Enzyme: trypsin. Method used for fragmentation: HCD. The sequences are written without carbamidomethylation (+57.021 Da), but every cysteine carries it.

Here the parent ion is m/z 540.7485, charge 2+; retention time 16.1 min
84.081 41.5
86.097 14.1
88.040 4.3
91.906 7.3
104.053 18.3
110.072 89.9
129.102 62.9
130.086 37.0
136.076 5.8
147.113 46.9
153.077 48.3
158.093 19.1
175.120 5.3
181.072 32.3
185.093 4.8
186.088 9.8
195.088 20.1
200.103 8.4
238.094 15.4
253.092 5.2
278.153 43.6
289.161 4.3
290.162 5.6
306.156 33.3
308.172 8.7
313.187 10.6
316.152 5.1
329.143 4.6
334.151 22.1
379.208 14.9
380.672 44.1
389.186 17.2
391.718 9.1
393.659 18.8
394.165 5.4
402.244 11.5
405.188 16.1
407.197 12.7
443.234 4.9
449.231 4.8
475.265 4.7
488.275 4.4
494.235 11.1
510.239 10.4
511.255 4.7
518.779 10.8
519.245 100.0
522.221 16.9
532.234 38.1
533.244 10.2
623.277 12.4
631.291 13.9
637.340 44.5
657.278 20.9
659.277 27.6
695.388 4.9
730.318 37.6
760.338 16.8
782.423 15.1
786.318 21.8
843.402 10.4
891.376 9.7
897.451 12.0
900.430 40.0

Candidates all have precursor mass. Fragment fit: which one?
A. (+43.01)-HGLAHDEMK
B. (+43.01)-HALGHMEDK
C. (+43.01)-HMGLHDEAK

Candidate A. Matched b and y ions: 10 for A, 5 for B and 3 for C.

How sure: confident, 99%
Peak assignments: 84.081 [immonium K-NH3], 86.097 [immonium L/I], 88.040 [immonium D], 104.053 [immonium M], 110.072 [immonium H], 129.102 [y1-H2O], 130.086 [y1-NH3], 147.113 [y1], 153.077 [a1], 181.072 [b1], 238.094 [b2], 253.092 [int. HD], 278.153 [y2], 379.208 [int. GLAH], 389.186 [y3-H2O], 407.197 [y3], 522.221 [y4], 532.234 [parent-NH3²⁺], 659.277 [y5], 730.318 [y6], 843.402 [y7], 900.430 [y8]